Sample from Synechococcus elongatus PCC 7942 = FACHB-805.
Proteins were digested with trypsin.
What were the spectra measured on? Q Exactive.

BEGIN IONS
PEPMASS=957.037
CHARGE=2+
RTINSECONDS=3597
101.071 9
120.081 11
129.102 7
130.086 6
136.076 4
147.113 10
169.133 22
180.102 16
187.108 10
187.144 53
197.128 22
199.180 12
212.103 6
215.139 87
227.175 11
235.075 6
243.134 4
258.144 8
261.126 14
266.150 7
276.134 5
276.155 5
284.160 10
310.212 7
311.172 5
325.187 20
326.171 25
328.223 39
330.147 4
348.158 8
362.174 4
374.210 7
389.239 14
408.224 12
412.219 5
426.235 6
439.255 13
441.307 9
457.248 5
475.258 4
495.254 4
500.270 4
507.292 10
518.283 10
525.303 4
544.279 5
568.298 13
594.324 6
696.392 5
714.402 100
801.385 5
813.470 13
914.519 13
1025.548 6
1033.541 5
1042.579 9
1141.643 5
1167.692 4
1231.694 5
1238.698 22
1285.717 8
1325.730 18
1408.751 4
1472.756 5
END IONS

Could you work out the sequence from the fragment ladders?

Precursor m/z = 957.037, charge = 2+, neutral mass = 1912.059 Da.

y series from the C-terminal end, starting value H2O + H+ (19.018):
y1 147.113: +128.095 = K
y2 276.155: +129.042 = E
y3 389.239: +113.084 = L/I
y4 518.283: +129.044 = E
y6 714.402: +196.119 = possibly P + V (order not shown)
y7 813.470: +99.068 = V
y8 914.519: +101.049 = T
y9 1042.579: +128.060 = Q
y10 1141.643: +99.064 = V
y11 1238.698: +97.055 = P
y12 1325.730: +87.032 = S
y13 1472.756: +147.026 = M(+15.99)
Between the last y ion and the whole peptide (MH+): 440.31 = a gap (residues unknown)

b ions: N-terminus first, starting mass one proton (1.007):
b2 215.139: +214.132 = possibly L/I + T (order not shown)
b3 328.223: +113.084 = L/I
b4 441.307: +113.084 = L/I

Reading, N- to C-terminus: <214.132>LLM[+15.9949]SPVQTV<196.119>ELEK (unresolved stretches are given as masses). L is written for L/I.

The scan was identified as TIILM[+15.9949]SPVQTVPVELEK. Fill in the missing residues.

TI accounts for the 214.132 gap (calc. 214.132).
PV accounts for the 196.119 gap (calc. 196.121).
Calculated mass 1912.059 Da; observed 1912.059 Da.

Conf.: confident, 99%
Assignments:
imm Q: 101.071
y1-18: 129.102
y1-17: 130.086
y1: 147.113
a2: 187.144
b2-18: 197.128
internal II-28: 199.180
b2: 215.139
internal II: 227.175
internal M[+15.9949]S: 235.075
internal EL: 243.134
y2-18: 258.144
internal LM[+15.9949]: 261.126
internal SPV-18: 266.150
y2: 276.155
internal SPV: 284.160
b3-18: 310.212
internal PVQ: 325.187
internal PVE: 326.171
b3: 328.223
internal LM[+15.9949]S-18: 330.147
internal LM[+15.9949]S: 348.158
internal ILM[+15.9949]: 374.210
y3: 389.239
internal SPVQ: 412.219
internal PVQT: 426.235
internal PVEL: 439.255
b4: 441.307
y4-18: 500.270
y4: 518.283
internal PVQTV: 525.303
internal PVELE: 568.298
y6-18: 696.392
y6: 714.402
y7: 813.470
y8: 914.519
y9-17: 1025.548
y9: 1042.579
y10: 1141.643
y11: 1238.698
y12: 1325.730
y13: 1472.756